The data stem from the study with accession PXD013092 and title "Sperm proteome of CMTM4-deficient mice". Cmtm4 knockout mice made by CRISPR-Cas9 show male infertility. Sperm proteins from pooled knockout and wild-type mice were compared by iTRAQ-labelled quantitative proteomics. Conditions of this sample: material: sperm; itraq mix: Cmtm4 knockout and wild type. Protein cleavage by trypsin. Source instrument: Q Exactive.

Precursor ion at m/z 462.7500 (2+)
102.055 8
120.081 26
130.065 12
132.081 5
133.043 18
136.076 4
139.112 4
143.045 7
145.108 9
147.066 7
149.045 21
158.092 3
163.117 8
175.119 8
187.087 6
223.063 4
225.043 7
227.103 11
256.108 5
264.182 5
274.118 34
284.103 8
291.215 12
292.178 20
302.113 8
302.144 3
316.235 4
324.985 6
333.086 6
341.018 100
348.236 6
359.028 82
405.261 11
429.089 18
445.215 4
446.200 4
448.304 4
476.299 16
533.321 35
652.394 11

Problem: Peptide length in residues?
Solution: The peptide has 7 residues.

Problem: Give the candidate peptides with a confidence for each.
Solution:
#1 (+144.10)-FLAGFEP | 0.85

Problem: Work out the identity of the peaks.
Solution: 102.06 = E immonium, 120.08 = F immonium, 145.11 = intact tag, 227.10 = y2-H2O, 264.18 = a1, 292.18 = b1, 405.26 = b2, 448.30 = a3, 476.30 = b3, 533.32 = b4